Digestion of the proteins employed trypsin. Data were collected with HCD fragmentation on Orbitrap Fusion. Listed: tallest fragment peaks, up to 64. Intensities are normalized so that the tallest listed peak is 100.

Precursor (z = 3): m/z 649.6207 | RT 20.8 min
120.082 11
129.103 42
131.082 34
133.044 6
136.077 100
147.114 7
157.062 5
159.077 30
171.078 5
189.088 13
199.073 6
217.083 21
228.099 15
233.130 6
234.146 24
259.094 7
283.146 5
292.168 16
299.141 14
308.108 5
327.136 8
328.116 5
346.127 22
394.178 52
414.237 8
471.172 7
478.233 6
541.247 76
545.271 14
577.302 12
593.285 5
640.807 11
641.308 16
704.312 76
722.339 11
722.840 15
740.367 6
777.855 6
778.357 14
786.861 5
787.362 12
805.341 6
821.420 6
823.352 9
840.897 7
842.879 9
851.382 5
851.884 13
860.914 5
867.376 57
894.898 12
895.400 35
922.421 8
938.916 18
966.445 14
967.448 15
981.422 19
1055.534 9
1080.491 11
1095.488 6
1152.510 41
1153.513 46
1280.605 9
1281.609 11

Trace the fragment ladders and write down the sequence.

At charge 3+, a precursor m/z of 649.6207 gives a neutral mass of 1945.840 Da.

y-ion ladder, read starting at the C-terminus, from H2O plus a proton (19.018):
y1 147.114: +128.096 = K
y2 234.146: +87.032 = S
y3 394.178: +160.032 = C(+57.02)
y4 541.247: +147.069 = F
y5 704.312: +163.065 = Y
y6 867.376: +163.064 = Y
y7 966.445: +99.069 = V
y8 1095.488: +129.043 = E
y9 1152.510: +57.022 = G
y10 1280.605: +128.095 = K
Intact peptide (MH+) less the final y ion: 666.24 = residues left unassigned

b series read N-terminus first; origin at a proton (1.007):
b2 159.077: +158.070 = maybe A + S, or G + T; order not shown
b? 981.422: +822.345 = residues left unassigned
b? 1080.491: +99.069 = V

b 159.077 plus y 1280.605 differs from the neutral mass plus two protons by 508.17 = residues left unassigned

The steps fix {158.070}{508.17}KGEVYYFC(cam)SK, where a mass stands for residues that they leave open.

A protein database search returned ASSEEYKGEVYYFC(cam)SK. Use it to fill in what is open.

Gap 158.070 -> AS (158.069)
Gap 508.17 -> SEEY (508.181)
Calculated mass 1945.840 Da; observed 1945.840 Da.

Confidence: 99%
Assigned peaks:
m/z 120.082: immonium F
m/z 129.103: y1-H2O
m/z 131.082: a2
m/z 133.044: immonium C(cam)
m/z 136.077: immonium Y
m/z 147.114: y1
m/z 159.077: b2
m/z 189.088: SE-CO internal
m/z 199.073: SE-H2O internal
m/z 217.083: SE internal
m/z 228.099: b3-H2O
m/z 234.146: y2
m/z 259.094: EE internal
m/z 292.168: YK internal
m/z 299.141: YY-CO internal
m/z 308.108: FC(cam) internal
m/z 327.136: YY internal
m/z 328.116: SEE-H2O internal
m/z 346.127: SEE internal
m/z 394.178: y3
m/z 414.237: KGEV internal
m/z 471.172: YFC(cam) internal
m/z 478.233: EYKG internal
m/z 541.247: y4
m/z 640.807: y10++
m/z 641.308: y10++ iso1
m/z 704.312: y5
m/z 722.339: y11++
m/z 722.840: y11++ iso1
m/z 777.855: y12-H2O++
m/z 786.861: y12++
m/z 851.382: y13++
m/z 867.376: y6
m/z 894.898: y14++
m/z 966.445: y7
m/z 967.448: y7 iso1
m/z 981.422: b9
m/z 1080.491: b10
m/z 1095.488: y8
m/z 1152.510: y9
m/z 1153.513: y9 iso1
m/z 1280.605: y10
m/z 1281.609: y10 iso1